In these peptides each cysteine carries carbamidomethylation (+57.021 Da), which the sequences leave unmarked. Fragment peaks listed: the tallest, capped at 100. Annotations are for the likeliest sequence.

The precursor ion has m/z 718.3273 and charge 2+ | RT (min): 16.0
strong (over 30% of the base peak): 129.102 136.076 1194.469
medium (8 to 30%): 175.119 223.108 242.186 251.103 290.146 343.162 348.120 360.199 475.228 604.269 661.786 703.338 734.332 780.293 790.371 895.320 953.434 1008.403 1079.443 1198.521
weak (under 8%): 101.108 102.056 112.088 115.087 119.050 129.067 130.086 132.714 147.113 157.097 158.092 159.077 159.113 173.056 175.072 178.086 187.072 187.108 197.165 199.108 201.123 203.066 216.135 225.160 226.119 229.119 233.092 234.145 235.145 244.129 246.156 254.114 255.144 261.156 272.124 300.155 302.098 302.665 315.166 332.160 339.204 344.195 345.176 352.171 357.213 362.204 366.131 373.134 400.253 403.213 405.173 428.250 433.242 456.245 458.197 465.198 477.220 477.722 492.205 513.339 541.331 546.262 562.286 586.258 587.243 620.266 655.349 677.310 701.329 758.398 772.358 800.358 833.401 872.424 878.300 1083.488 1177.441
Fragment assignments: y10 at 1194.469 | y7 at 895.320 | y1 at 175.119 | y6 at 780.293 | y2 at 290.146 | y9 at 1079.443 | y8 at 1008.403 | b2 at 242.186 | y11++ at 661.786 | b3 at 357.213 | b4 at 428.250 | y5 at 620.266 | y4 at 492.205 | y1-NH3 at 158.092 | a5 at 513.339 | b2-NH3 at 225.160 | y10-NH3 at 1177.441 | internal-DAI at 300.155 | b5 at 541.331 | y3 at 405.173 | a4 at 400.253 | b3-H2O at 339.204 | internal-KDA at 315.166 | imm. R-NH3 at 112.088 | imm. K at 101.108 | y7-NH3 at 878.300
Rank 1: LKDAIDCQSDDR
Certainty: 99%
Other candidates: none close
PTMs: only the fixed ones
Share of listed intensity explained: 32%
Backbone bonds with an ion: 11 of 11
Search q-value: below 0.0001
Species: Echinococcus multilocularis
Observed mass: 1434.640 Da

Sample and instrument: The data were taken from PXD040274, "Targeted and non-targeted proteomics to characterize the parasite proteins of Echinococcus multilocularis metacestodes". The origin of the sample is Echinococcus multilocularis. The study characterises the proteome of in vitro grown Echinococcus multilocularis metacestodes, comparing vesicle tissue, vesicle fluid and conditioned culture medium, plus vesicle fluid from infected mice, and uses targeted proteomics to follow uptake of HA-tagged antigen B subunits. Recorded for this sample: material: metacestode vesicle tissue; method: nanoLC C18, Q Exactive, data-dependent label-free. Protein digestion was performed with trypsin. Fragmentation was done with HCD.